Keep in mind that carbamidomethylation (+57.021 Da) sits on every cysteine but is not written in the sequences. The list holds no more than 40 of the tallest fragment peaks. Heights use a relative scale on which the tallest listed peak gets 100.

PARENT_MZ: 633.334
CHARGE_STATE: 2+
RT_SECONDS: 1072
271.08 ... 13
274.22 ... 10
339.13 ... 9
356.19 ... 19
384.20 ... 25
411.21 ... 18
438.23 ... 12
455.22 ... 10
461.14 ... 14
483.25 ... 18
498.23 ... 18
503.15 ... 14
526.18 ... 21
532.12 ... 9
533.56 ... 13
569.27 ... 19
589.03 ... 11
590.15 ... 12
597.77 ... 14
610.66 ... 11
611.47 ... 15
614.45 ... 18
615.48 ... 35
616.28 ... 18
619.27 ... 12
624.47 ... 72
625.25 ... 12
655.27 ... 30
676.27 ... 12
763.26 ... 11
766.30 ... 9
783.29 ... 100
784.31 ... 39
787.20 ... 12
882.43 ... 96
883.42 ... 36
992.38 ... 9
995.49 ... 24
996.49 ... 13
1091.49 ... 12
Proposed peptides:
* AGAALVQEDHVR: very strong, 99%
Mods: none; Chemical formula: C53H88N18O18; Calculated monoisotopic mass: 1264.6524 Da; Matched intensity: 71%; Cleavages seen: 10 of 11; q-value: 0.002; Protein: Macrophage-expressed gene 1 protein (Mpeg1, A1L314); Cleavage: one end was not made by the enzyme; Stretches of unproven order: none
Fragment ions: [(271.08, "b4"), (274.22, "y2"), (356.19, "a5"), (384.20, "b5"), (411.21, "y3"), (455.22, "a6"), (483.25, "b6"), (498.23, "y8^2+"), (526.18, "y4"), (569.27, "y10^2+"), (597.77, "y11^2+"), (624.47, "precursor-18^2+"), (655.27, "y5"), (766.30, "y6-17"), (783.29, "y6"), (784.31, "y6 13C"), (882.43, "y7"), (883.42, "y7 13C"), (992.38, "b10"), (995.49, "y8"), (996.49, "y8 13C"), (1091.49, "b11")]

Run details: Material from Mus musculus was analysed. Recorded for this sample: material: pulmonary artery smooth muscle cells; genotype: BMPR2 mutant, PERK conditional knockout; treatment: hypoxia. Protease used: trypsin. The instrument in this experiment was Orbitrap Fusion ETD. The fragment scans are low resolution (about ±0.5 m/z).